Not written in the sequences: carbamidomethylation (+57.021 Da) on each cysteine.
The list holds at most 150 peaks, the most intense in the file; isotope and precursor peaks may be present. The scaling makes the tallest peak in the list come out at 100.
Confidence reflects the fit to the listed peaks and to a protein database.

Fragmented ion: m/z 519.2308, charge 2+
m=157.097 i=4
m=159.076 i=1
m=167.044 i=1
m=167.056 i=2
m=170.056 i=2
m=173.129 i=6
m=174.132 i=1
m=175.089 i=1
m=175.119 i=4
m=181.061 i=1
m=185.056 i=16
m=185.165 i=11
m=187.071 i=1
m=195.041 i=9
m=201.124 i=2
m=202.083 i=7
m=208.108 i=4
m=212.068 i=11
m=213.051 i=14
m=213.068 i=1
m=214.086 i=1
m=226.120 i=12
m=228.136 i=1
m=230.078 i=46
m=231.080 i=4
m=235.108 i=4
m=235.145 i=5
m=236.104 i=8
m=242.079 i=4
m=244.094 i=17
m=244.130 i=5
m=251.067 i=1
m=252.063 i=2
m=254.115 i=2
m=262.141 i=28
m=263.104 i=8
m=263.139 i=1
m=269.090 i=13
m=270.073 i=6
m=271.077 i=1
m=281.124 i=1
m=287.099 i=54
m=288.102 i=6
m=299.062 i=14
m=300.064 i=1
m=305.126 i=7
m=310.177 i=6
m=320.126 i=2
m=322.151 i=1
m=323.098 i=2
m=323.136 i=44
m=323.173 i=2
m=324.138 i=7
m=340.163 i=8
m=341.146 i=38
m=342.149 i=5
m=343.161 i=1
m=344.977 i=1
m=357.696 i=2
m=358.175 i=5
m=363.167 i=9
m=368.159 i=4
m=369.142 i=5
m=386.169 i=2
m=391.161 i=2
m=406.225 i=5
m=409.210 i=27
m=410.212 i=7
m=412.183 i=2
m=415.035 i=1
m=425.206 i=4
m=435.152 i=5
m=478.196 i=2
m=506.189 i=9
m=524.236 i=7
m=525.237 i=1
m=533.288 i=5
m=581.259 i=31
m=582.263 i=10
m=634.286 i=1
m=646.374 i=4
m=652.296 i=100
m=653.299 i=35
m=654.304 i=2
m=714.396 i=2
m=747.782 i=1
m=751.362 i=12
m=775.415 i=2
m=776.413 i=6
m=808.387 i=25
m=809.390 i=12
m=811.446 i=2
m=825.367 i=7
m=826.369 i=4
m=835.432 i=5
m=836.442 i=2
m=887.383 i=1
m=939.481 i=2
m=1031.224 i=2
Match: DNGVAGDFDK [confident, 99%]
Modifications: none | Chemical formula: C43H64N12O18 | Backbone bonds with an ion: 7 of 9 | Measured neutral mass: 1036.447 Da
Marked peaks:
y2: 262.141
y3: 409.210
y4: 524.236
y5: 581.259
y6: 652.296
y7: 751.362
y8: 808.387
b2: 230.078
b3: 287.099
b4: 386.169
y2-H2O: 244.130
y6-H2O: 634.286
b2-H2O: 212.068
b2-NH3: 213.051
b3-H2O: 269.090
b3-NH3: 270.073
b4-H2O: 368.159
b4-NH3: 369.142
a2: 202.083
a4: 358.175
internal GV: 157.097
internal GVA: 228.136
internal DF-CO: 235.108
internal AGD: 244.094
internal DF: 263.104
internal GDF: 320.126
internal VAGD: 343.161
internal AGDF: 391.161
internal GDFD: 435.152
b2 M+1: 231.080
b3-NH3 M+1: 271.077
b3 M+1: 288.102
y3 M+1: 410.212
y4 M+1: 525.237
y5 M+1: 582.263
y6 M+1: 653.299
y6 M+2: 654.304
y8 M+1: 809.390

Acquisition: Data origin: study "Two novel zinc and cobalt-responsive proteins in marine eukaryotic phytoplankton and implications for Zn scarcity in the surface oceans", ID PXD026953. Experimental condition: organism: Thalassiosira pseudonana; strain: CCMP1335; material: whole cells; treatment: cobalt added (no zinc); time: log phase; medium: EDTA-buffered trace metal seawater medium. Peptides were generated by digestion with trypsin. Mass spectrometer: Q Exactive.